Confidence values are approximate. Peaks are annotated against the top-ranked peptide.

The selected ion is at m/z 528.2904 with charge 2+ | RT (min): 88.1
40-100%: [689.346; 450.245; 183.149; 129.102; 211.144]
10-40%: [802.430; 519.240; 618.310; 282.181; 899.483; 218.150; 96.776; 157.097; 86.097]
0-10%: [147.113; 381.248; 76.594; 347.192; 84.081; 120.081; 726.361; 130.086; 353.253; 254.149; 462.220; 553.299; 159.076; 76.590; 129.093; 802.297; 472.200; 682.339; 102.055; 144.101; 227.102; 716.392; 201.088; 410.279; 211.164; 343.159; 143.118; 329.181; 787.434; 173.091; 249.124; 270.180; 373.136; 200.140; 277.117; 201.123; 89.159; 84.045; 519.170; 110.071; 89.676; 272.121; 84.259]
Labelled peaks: 147.113: y1 +K; 218.150: y2 +A; 347.192: y3 +E; 462.220: y4 +D; 519.240: y5 +G; 618.310: y6 +V; 689.346: y7 +A; 802.430: y8 +L; 899.483: y9 +P; 450.245: y9++; 157.097: b2 +GV; 254.149: b3 +P; 130.086: y1-NH3; 200.140: y2-H2O; 201.123: y2-NH3; 329.181: y3-H2O; 129.102: a2; 173.091: int EA-CO; 183.149: int PL-CO; 201.088: int EA; 211.144: int PL; 272.121: int VGD; 282.181: int PLA; 343.159: int AVGD; 373.136: int GDEA; 381.248: int VPLA; 553.299: int PLAVGD; 84.045: imm(E-H2O); 84.081: imm(K-NH3); 86.097: imm(L/I); 102.055: imm(E)
Top hit: GVPLAVGDEAK, probability 99%
PTMs: none
Molecular formula: C46H78N12O16
Matched intensity: 90%
Bond coverage: 9 of 10
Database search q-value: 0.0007

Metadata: Digested with trypsin. Fragment spectra were generated by HCD and measured on Q Exactive.